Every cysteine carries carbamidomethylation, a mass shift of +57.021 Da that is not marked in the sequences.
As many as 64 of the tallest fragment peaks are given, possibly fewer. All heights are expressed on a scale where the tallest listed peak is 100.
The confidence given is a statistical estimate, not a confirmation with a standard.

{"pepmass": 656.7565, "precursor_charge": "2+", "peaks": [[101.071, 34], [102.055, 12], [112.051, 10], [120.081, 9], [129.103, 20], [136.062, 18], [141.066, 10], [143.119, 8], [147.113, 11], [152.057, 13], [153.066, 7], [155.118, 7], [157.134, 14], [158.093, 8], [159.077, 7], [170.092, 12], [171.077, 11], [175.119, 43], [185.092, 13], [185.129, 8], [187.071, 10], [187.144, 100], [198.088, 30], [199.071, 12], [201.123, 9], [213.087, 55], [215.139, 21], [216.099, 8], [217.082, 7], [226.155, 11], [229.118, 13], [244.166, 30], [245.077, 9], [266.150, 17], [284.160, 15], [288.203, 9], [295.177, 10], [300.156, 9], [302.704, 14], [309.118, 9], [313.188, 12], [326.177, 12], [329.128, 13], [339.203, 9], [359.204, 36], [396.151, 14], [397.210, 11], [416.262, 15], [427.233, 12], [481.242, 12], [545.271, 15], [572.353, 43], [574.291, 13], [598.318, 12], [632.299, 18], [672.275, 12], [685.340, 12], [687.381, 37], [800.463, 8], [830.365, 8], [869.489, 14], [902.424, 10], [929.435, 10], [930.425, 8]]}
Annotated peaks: 147.113: y1, 244.166: y2, 672.275: y5, 215.139: b2, 129.103: y1-18, 226.155: y2-18, 313.188: y3-98, 427.233: y4-98, 574.291: y5-98, 284.160: b3-98, 187.144: a2, 101.071: imm(Q), 120.081: imm(F)
Call: TLS[Phospho]MQFNS[Phospho]PK (near certain, 98%)
Modifications: phosphorylation on S3 and phosphorylation on S8 | Calculated mass: 1311.4972 Da | Intensity explained: 29% | Bonds covered: 4 of 9 | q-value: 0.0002 | Source protein: C2H2 finger domain-containing protein (NCU05242, V5IQQ6) | Residues: 199-208 | Precursor neutral mass: 1311.498 Da

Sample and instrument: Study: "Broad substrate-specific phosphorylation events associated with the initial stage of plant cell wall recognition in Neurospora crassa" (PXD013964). The sample was obtained from Neurospora crassa. Experimental condition: strain: FGSC 2489; genotype: wild type; medium: Vogel's salts, pre-grown on 2% sucrose; treatment: D-xylose; dose: 2 mM; time: 2 minute; extract: IMAC phosphopeptide enrichment. Enzymatic digestion was performed using trypsin. What were the spectra measured on? Q Exactive.